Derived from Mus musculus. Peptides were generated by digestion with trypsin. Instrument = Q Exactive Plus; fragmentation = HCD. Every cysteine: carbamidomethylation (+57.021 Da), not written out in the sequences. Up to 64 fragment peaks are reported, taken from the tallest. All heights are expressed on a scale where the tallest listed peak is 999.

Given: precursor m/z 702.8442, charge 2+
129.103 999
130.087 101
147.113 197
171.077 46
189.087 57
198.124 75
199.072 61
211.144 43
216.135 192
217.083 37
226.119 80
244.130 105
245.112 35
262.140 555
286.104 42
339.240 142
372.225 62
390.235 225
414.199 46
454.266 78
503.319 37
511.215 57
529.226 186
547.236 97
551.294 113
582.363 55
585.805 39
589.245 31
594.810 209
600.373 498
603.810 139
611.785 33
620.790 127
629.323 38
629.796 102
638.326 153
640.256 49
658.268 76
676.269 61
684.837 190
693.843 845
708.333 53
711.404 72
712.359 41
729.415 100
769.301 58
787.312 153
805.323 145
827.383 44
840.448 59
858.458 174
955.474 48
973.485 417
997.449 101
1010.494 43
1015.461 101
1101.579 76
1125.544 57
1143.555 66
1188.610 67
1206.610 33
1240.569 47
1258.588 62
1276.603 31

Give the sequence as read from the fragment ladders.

A precursor at m/z 702.8442 with charge 2+ means a neutral mass of 1403.674 Da.

From the C-terminus, the y series, with water plus one proton (19.018) as its origin:
y1 147.113: +128.095 = K
y2 262.140: +115.027 = D
y3 390.235: +128.095 = K
y4 503.319: +113.084 = L/I
y5 600.373: +97.054 = P
y6 729.415: +129.042 = E
y7 858.458: +129.043 = E
y8 973.485: +115.027 = D
y9 1101.579: +128.094 = K
y10 1188.610: +87.031 = S
Taking the last y ion from MH+ leaves 216.07 = a gap (could be D + T, or E + S, in either order)

b ladder, read from the N-terminal end, beginning with a proton (1.007):
b2 217.083: +216.076 = a gap (could be D + T, or E + S, in either order)
b? 547.236: +330.153 = unidentified residues
b? 805.323: +258.087 = tentatively E + E
b? 1015.461: +210.138 = a gap (could be L/I + P, in either order)
b? 1143.555: +128.094 = K
b? 1258.588: +115.033 = D
MH+ - H2O - last b ion: 128.08 = K

Combined: <216.076>SKDEEPLKDK. These steps give only the mass of each gap. I and L are not distinguished.

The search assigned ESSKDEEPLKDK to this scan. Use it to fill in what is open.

ES accounts for the 216.076 gap (calc. 216.075).
Whole peptide: calculated 1403.678 Da, measured 1403.674.

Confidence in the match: very strong
Fragment ions: 129.103 (y1-H2O) | 130.087 (y1-NH3) | 147.113 (y1) | 189.087 (a2) | 198.124 (internal-SK-H2O) | 199.072 (b2-H2O) | 211.144 (internal-PL) | 216.135 (internal-SK) | 217.083 (b2) | 244.130 (y2-H2O) | 245.112 (y2-NH3) | 262.140 (y2) | 286.104 (b3-H2O) | 339.240 (internal-PLK) | 372.225 (y3-H2O) | 390.235 (y3) | 414.199 (b4-H2O) | 454.266 (internal-PLKD) | 503.319 (y4) | 529.226 (b5-H2O) | 547.236 (b5) | 551.294 (y9 2+) | 582.363 (y5-H2O) | 585.805 (y10-H2O 2+) | 594.810 (y10 2+) | 600.373 (y5) | 620.790 (b11-H2O 2+) | 629.323 (y11-H2O 2+) | 629.796 (b11 2+) | 638.326 (y11 2+) | 658.268 (b6-H2O) | 693.843 (p-H2O 2+) | 711.404 (y6-H2O) | 729.415 (y6) | 787.312 (b7-H2O) | 805.323 (b7) | 840.448 (y7-H2O) | 858.458 (y7) | 955.474 (y8-H2O) | 973.485 (y8) | 997.449 (b9-H2O) | 1015.461 (b9) | 1101.579 (y9) | 1125.544 (b10-H2O) | 1143.555 (b10) | 1188.610 (y10) | 1240.569 (b11-H2O) | 1258.588 (b11)